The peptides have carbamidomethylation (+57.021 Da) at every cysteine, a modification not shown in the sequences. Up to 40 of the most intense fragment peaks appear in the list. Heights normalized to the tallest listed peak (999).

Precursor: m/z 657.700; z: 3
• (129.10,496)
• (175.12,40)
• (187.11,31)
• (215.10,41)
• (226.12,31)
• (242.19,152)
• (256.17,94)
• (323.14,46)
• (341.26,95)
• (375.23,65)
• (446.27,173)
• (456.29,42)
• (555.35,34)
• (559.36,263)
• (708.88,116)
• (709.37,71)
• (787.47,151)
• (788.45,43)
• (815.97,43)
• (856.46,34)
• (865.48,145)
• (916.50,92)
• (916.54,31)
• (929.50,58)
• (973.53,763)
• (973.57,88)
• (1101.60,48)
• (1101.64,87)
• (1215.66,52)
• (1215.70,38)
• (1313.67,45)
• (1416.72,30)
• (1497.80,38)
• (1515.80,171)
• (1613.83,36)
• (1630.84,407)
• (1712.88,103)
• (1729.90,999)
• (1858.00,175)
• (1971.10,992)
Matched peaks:
175.12  y1 +R
375.23  y3 +TV
446.27  y4 +A
559.36  y5 +L
787.47  y7 +EV
916.50  y8 +E
973.53  y9 +G
1101.64  y10 +K
1215.66  y11 +N
1416.72  y13 +SN
708.88  y13^2
1515.80  y14 +V
1630.84  y15 +D
1729.90  y16 +V
1858.00  y17 +K
929.50  y17^2
242.19  b2 +IK
341.26  b3 +V
456.29  b4 +D
555.35  b5 +V
1313.67  b12
1497.80  y14-H2O
1613.83  y15-NH3
1712.88  y16-NH3
856.46  y16-H2O^2
215.10  int. VD
Best match: IKVDVSNNKGEEVLATVR
Estimated probability: 0.99
Other candidates: none close
PTMs: none | Calculated mass: 1970.0797 Da | Matched intensity: 66% | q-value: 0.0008

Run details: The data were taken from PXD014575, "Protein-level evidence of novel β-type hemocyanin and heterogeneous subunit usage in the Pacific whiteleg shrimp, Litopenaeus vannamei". Origin (species): Penaeus vannamei. The sample was digested using trypsin. Data acquired on TripleTOF 5600.